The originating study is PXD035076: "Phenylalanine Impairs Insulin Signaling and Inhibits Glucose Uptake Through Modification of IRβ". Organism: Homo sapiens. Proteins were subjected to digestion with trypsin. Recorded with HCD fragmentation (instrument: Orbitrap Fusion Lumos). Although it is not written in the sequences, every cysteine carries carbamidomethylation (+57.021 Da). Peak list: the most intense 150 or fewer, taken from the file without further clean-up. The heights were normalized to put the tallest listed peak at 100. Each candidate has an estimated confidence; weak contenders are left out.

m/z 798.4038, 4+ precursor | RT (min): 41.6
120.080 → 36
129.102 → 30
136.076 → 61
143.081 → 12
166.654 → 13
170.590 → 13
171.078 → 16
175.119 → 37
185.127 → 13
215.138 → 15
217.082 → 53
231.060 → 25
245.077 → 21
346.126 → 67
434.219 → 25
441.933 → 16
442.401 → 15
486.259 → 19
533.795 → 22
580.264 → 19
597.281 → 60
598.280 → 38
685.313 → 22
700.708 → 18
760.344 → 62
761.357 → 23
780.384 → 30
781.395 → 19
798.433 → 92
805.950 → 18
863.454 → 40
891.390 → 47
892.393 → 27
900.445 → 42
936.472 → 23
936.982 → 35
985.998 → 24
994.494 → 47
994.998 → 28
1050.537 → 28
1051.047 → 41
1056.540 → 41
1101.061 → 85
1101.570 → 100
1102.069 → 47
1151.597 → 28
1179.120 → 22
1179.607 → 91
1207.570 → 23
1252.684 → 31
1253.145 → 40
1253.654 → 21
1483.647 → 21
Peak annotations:
175.119 y1+ +R
533.795 y9++
805.950 y14++
863.454 y15++ +D
936.982 y16++ +F
994.494 y17++ +D
1051.047 y18++ +I
1179.607 y21++ +GVT
1253.145 y22++ +F
217.082 b2+ +TD
346.126 b3+ +E
985.998 y17-NH3++
597.281 b6-H2O+
215.138 int TI
245.077 int DE
120.080 imm(F)
598.280 b6-H2O+ isotope
994.998 y17++ isotope
1253.654 y22++ isotope
Putative peptide: TDEIGVAFGVTIDFDTVN[Deamidated]KTPHTATLRDR - 75%
Precursor neutral mass: 3189.586 Da